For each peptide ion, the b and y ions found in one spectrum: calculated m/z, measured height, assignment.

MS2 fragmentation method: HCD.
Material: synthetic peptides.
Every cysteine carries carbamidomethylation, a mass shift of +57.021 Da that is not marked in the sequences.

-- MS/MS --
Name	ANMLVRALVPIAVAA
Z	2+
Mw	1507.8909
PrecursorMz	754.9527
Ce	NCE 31
| Peak | mass/charge | Rel. Int. | label |
| :--- | :--- | :--- | :--- |
| 1 | 968.571 | 1000 | b(9) |
| 2 | 1249.745 | 343 | b(12) |
| 3 | 533.315 | 336 | b(10) 2+ |
| 4 | 625.376 | 303 | b(12) 2+ |
| 5 | 541.334 | 224 | y(6) |
| 6 | 869.503 | 186 | b(8) |
| 7 | 161.092 | 132 | y(2) |
| 8 | 589.858 | 129 | b(11) 2+ |
| 9 | 484.789 | 111 | b(9) 2+ |
| 10 | 1178.708 | 101 | b(11) |
| 11 | 260.160 | 47 | y(3) |
| 12 | 331.198 | 35 | y(4) |
| 13 | 1348.813 | 33 | b(13) |
| 14 | 186.087 | 32 | b(2) |
| 15 | 685.381 | 31 | b(6) |
| 16 | 317.128 | 26 | b(3) |
| 17 | 529.280 | 23 | b(5) |

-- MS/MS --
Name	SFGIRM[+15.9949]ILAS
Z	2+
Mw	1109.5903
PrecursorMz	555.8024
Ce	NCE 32
| Peak | mass/charge | Rel. Int. | label |
| :--- | :--- | :--- | :--- |
| 1 | 821.434 | 1000 | b(7) |
| 2 | 177.087 | 569 | y(2) |
| 3 | 934.518 | 513 | b(8) |
| 4 | 235.108 | 449 | b(2) |
| 5 | 708.350 | 398 | b(6) |
| 6 | 106.050 | 339 | y(1) |
| 7 | 354.679 | 294 | b(6) 2+ |
| 8 | 876.497 | 290 | y(8) |
| 9 | 411.221 | 234 | b(7) 2+ |
| 10 | 292.129 | 159 | b(3) |
| 11 | 410.241 | 140 | y(7) 2+ |
| 12 | 706.392 | 112 | y(6) |
| 13 | 1005.555 | 86 | b(9) |
| 14 | 561.314 | 84 | b(5) |
| 15 | 467.763 | 54 | b(8) 2+ |
| 16 | 819.476 | 30 | y(7) |
| 17 | 290.171 | 28 | y(3) |
| 18 | 405.213 | 21 | b(4) |
| 19 | 503.281 | 12 | b(9) 2+ |

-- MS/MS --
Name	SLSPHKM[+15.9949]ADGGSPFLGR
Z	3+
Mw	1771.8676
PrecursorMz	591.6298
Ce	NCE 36
| Peak | mass/charge | Rel. Int. | label |
| :--- | :--- | :--- | :--- |
| 1 | 589.346 | 1000 | y(5) |
| 2 | 790.421 | 583 | y(8) |
| 3 | 201.123 | 579 | b(2) |
| 4 | 295.176 | 431 | y(5) 2+ |
| 5 | 492.293 | 392 | y(4) |
| 6 | 345.224 | 255 | y(3) |
| 7 | 694.841 | 240 | y(13) 2+ |
| 8 | 905.448 | 215 | y(9) |
| 9 | 976.485 | 213 | y(10) |
| 10 | 733.399 | 155 | y(7) |
| 11 | 676.378 | 139 | y(6) |
| 12 | 232.140 | 126 | y(2) |
| 13 | 743.367 | 126 | y(14) 2+ |
| 14 | 1123.520 | 113 | y(11) |
| 15 | 626.311 | 106 | y(12) 2+ |
| 16 | 175.119 | 106 | y(1) |
| 17 | 288.155 | 87 | b(3) |
| 18 | 786.883 | 78 | y(15) 2+ |
| 19 | 1251.615 | 57 | y(12) |
| 20 | 650.362 | 45 | b(6) |
| 21 | 522.267 | 30 | b(5) |
| 22 | 367.203 | 26 | y(7) 2+ |
| 23 | 1388.674 | 11 | y(13) |
| 24 | 338.692 | 11 | y(6) 2+ |
| 25 | 399.202 | 11 | b(7) 2+ |
| 26 | 434.721 | 9 | b(8) 2+ |
| 27 | 385.208 | 7 | b(4) |

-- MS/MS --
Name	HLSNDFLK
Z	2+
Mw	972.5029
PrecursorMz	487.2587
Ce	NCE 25
| Peak | mass/charge | Rel. Int. | label |
| :--- | :--- | :--- | :--- |
| 1 | 723.367 | 1000 | y(6) |
| 2 | 251.150 | 966 | b(2) |
| 3 | 836.451 | 579 | y(7) |
| 4 | 147.113 | 515 | y(1) |
| 5 | 567.252 | 372 | b(5) |
| 6 | 714.321 | 341 | b(6) |
| 7 | 407.265 | 315 | y(3) |
| 8 | 827.405 | 305 | b(7) |
| 9 | 260.197 | 170 | y(2) |
| 10 | 522.292 | 57 | y(4) |
| 11 | 338.182 | 43 | b(3) |
| 12 | 357.664 | 42 | b(6) 2+ |
| 13 | 636.335 | 39 | y(5) |
| 14 | 284.130 | 21 | b(5) 2+ |
| 15 | 452.225 | 20 | b(4) |

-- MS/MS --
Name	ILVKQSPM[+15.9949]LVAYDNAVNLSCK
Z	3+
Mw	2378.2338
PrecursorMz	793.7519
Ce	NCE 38
| Peak | mass/charge | Rel. Int. | label |
| :--- | :--- | :--- | :--- |
| 1 | 227.175 | 1000 | b(2) |
| 2 | 394.175 | 696 | y(3) |
| 3 | 621.302 | 635 | y(5) |
| 4 | 307.143 | 573 | y(2) |
| 5 | 457.262 | 479 | b(8) 2+ |
| 6 | 913.518 | 440 | b(8) |
| 7 | 669.429 | 380 | b(6) |
| 8 | 507.260 | 320 | y(4) |
| 9 | 720.371 | 277 | y(6) |
| 10 | 1020.478 | 199 | y(9) |
| 11 | 1254.578 | 195 | y(11) |
| 12 | 383.745 | 186 | b(7) 2+ |
| 13 | 905.451 | 181 | y(8) |
| 14 | 1183.541 | 180 | y(10) |
| 15 | 147.113 | 160 | y(1) |
| 16 | 582.397 | 155 | b(5) |
| 17 | 791.408 | 124 | y(7) |
| 18 | 1026.602 | 116 | b(9) |
| 19 | 326.244 | 116 | b(3) |
| 20 | 513.804 | 86 | b(9) 2+ |
| 21 | 335.218 | 40 | b(6) 2+ |
| 22 | 1353.647 | 31 | y(12) |

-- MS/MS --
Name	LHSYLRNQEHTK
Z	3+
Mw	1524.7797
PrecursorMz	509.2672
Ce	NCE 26
| Peak | mass/charge | Rel. Int. | label |
| :--- | :--- | :--- | :--- |
| 1 | 638.326 | 1000 | y(10) 2+ |
| 2 | 251.150 | 358 | b(2) |
| 3 | 594.810 | 94 | y(9) 2+ |
| 4 | 706.855 | 79 | y(11) 2+ |
| 5 | 248.160 | 59 | y(2) |
| 6 | 639.821 | 59 | b(10) 2+ |
| 7 | 690.344 | 48 | b(11) 2+ |
| 8 | 147.113 | 46 | y(1) |
| 9 | 501.246 | 38 | b(4) |

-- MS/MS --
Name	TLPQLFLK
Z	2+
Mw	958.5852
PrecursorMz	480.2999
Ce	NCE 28
| Peak | mass/charge | Rel. Int. | label |
| :--- | :--- | :--- | :--- |
| 1 | 373.234 | 1000 | y(6) 2+ |
| 2 | 745.461 | 917 | y(6) |
| 3 | 215.139 | 231 | b(2) |
| 4 | 520.349 | 58 | y(4) |
| 5 | 147.113 | 50 | y(1) |
| 6 | 648.408 | 40 | y(5) |
| 7 | 407.265 | 23 | y(3) |
| 8 | 260.197 | 20 | y(2) |
| 9 | 429.776 | 17 | y(7) 2+ |

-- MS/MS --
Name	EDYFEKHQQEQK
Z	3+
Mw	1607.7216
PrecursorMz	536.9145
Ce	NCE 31
| Peak | mass/charge | Rel. Int. | label |
| :--- | :--- | :--- | :--- |
| 1 | 601.302 | 1000 | y(9) 2+ |
| 2 | 527.767 | 660 | y(8) 2+ |
| 3 | 682.833 | 648 | y(10) 2+ |
| 4 | 797.390 | 299 | y(6) |
| 5 | 245.077 | 294 | b(2) |
| 6 | 740.347 | 286 | y(11) 2+ |
| 7 | 147.113 | 281 | y(1) |
| 8 | 660.331 | 273 | y(5) |
| 9 | 399.199 | 269 | y(6) 2+ |
| 10 | 463.246 | 269 | y(7) 2+ |
| 11 | 532.273 | 224 | y(4) |
| 12 | 275.171 | 200 | y(2) |
| 13 | 731.815 | 168 | b(11) 2+ |
| 14 | 667.786 | 122 | b(10) 2+ |
| 15 | 404.214 | 77 | y(3) |
| 16 | 925.485 | 60 | y(7) |
| 17 | 330.669 | 35 | y(5) 2+ |
| 18 | 1054.528 | 32 | y(8) |
| 19 | 539.235 | 30 | b(8) 2+ |
| 20 | 408.140 | 25 | b(3) |
| 21 | 603.265 | 22 | b(9) 2+ |
| 22 | 1201.596 | 18 | y(9) |
| 23 | 949.405 | 17 | b(7) |

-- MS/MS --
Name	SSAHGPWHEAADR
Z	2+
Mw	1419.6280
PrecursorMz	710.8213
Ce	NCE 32
| Peak | mass/charge | Rel. Int. | label |
| :--- | :--- | :--- | :--- |
| 1 | 1038.475 | 1000 | y(9) |
| 2 | 981.454 | 635 | y(8) |
| 3 | 588.271 | 593 | y(10) 2+ |
| 4 | 383.167 | 285 | b(4) |
| 5 | 175.119 | 267 | y(1) |
| 6 | 519.741 | 263 | y(9) 2+ |
| 7 | 440.189 | 219 | b(5) |
| 8 | 623.789 | 190 | y(11) 2+ |
| 9 | 698.322 | 180 | y(6) |
| 10 | 432.220 | 149 | y(4) |
| 11 | 561.263 | 121 | y(5) |
| 12 | 1246.524 | 115 | b(12) |
| 13 | 1175.534 | 68 | y(10) |
| 14 | 491.230 | 54 | y(8) 2+ |
| 15 | 884.401 | 54 | y(7) |
| 16 | 860.380 | 52 | b(8) |
| 17 | 989.422 | 46 | b(9) |
| 18 | 667.305 | 38 | y(12) 2+ |
| 19 | 361.183 | 38 | y(3) |
| 20 | 723.321 | 31 | b(7) |
| 21 | 175.071 | 22 | b(2) |

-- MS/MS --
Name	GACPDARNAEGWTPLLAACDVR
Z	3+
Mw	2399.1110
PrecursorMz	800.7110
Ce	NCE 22
| Peak | mass/charge | Rel. Int. | label |
| :--- | :--- | :--- | :--- |
| 1 | 507.774 | 1000 | y(9) 2+ |
| 2 | 1014.540 | 995 | y(9) |
| 3 | 693.796 | 717 | b(13) 2+ |
| 4 | 691.319 | 410 | y(6) |
| 5 | 1386.586 | 282 | b(13) |
| 6 | 804.403 | 238 | y(7) |
| 7 | 620.282 | 223 | y(5) |
| 8 | 1056.518 | 219 | y(19) 2+ |
| 9 | 289.096 | 206 | b(3) |
| 10 | 643.273 | 199 | b(12) 2+ |
| 11 | 558.298 | 197 | y(10) 2+ |
| 12 | 274.187 | 133 | y(2) |
| 13 | 855.407 | 131 | b(16) 2+ |
| 14 | 1115.588 | 124 | y(10) |
| 15 | 798.865 | 122 | b(15) 2+ |
| 16 | 1285.538 | 111 | b(12) |
| 17 | 549.245 | 87 | y(4) |
| 18 | 1099.458 | 72 | b(11) |
| 19 | 890.925 | 70 | b(17) 2+ |
| 20 | 917.487 | 66 | y(8) |
| 21 | 1042.437 | 62 | b(10) |
| 22 | 742.323 | 59 | b(14) 2+ |
| 23 | 550.233 | 54 | b(11) 2+ |
| 24 | 175.119 | 38 | y(1) |
| 25 | 1358.688 | 30 | y(12) |
| 26 | 926.444 | 29 | b(18) 2+ |
| 27 | 521.722 | 26 | b(10) 2+ |
| 28 | 728.314 | 26 | b(7) |
| 29 | 950.478 | 22 | y(17) 2+ |
| 30 | 913.394 | 20 | b(9) |
| 31 | 389.214 | 14 | y(3) |
| 32 | 914.960 | 14 | y(16) 2+ |
| 33 | 744.369 | 11 | y(13) 2+ |
| 34 | 1007.992 | 11 | y(18) 2+ |
| 35 | 651.337 | 11 | y(11) 2+ |
| 36 | 457.201 | 10 | b(9) 2+ |
| 37 | 402.705 | 8 | y(7) 2+ |
| 38 | 129.066 | 7 | b(2) |
| 39 | 501.176 | 6 | b(5) |

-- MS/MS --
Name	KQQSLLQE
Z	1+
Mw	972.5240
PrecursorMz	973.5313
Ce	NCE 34
| Peak | mass/charge | Rel. Int. | label |
| :--- | :--- | :--- | :--- |
| 1 | 698.420 | 1000 | b(6) |
| 2 | 585.336 | 887 | b(5) |
| 3 | 385.219 | 821 | b(3) |
| 4 | 257.161 | 530 | b(2) |
| 5 | 472.251 | 445 | b(4) |
| 6 | 826.478 | 392 | b(7) |
| 7 | 276.119 | 296 | y(2) |
| 8 | 389.203 | 192 | y(3) |
| 9 | 717.378 | 130 | y(6) |
| 10 | 845.436 | 106 | y(7) |

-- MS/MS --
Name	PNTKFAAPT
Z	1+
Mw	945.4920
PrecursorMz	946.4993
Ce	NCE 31
| Peak | mass/charge | Rel. Int. | label |
| :--- | :--- | :--- | :--- |
| 1 | 730.388 | 1000 | b(7) |
| 2 | 313.151 | 415 | b(3) |
| 3 | 441.246 | 366 | b(4) |
| 4 | 659.351 | 359 | b(6) |
| 5 | 588.314 | 320 | b(5) |
| 6 | 212.103 | 303 | b(2) |
| 7 | 217.118 | 56 | y(2) |
| 8 | 634.356 | 47 | y(6) |
| 9 | 827.441 | 30 | b(8) |
| 10 | 735.404 | 22 | y(7) |
| 11 | 288.155 | 20 | y(3) |

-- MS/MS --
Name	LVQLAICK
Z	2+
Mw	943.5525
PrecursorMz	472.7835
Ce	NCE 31
| Peak | mass/charge | Rel. Int. | label |
| :--- | :--- | :--- | :--- |
| 1 | 732.407 | 1000 | y(6) |
| 2 | 307.143 | 801 | y(2) |
| 3 | 604.349 | 631 | y(5) |
| 4 | 491.265 | 591 | y(4) |
| 5 | 213.160 | 400 | b(2) |
| 6 | 420.228 | 342 | y(3) |
| 7 | 341.218 | 251 | b(3) |
| 8 | 831.476 | 224 | y(7) |
| 9 | 147.113 | 96 | y(1) |
| 10 | 366.707 | 49 | y(6) 2+ |
| 11 | 416.241 | 34 | y(7) 2+ |
| 12 | 525.340 | 30 | b(5) |
| 13 | 454.302 | 27 | b(4) |
| 14 | 246.136 | 27 | y(4) 2+ |
| 15 | 302.678 | 7 | y(5) 2+ |

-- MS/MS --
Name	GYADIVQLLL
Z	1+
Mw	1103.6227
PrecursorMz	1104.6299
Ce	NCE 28
| Peak | mass/charge | Rel. Int. | label |
| :--- | :--- | :--- | :--- |
| 1 | 860.451 | 1000 | b(8) |
| 2 | 520.240 | 588 | b(5) |
| 3 | 747.367 | 552 | b(7) |
| 4 | 973.535 | 513 | b(9) |
| 5 | 407.156 | 484 | b(4) |
| 6 | 619.309 | 366 | b(6) |
| 7 | 245.186 | 133 | y(2) |
| 8 | 292.129 | 94 | b(3) |
| 9 | 221.092 | 80 | b(2) |
| 10 | 486.329 | 76 | y(4) |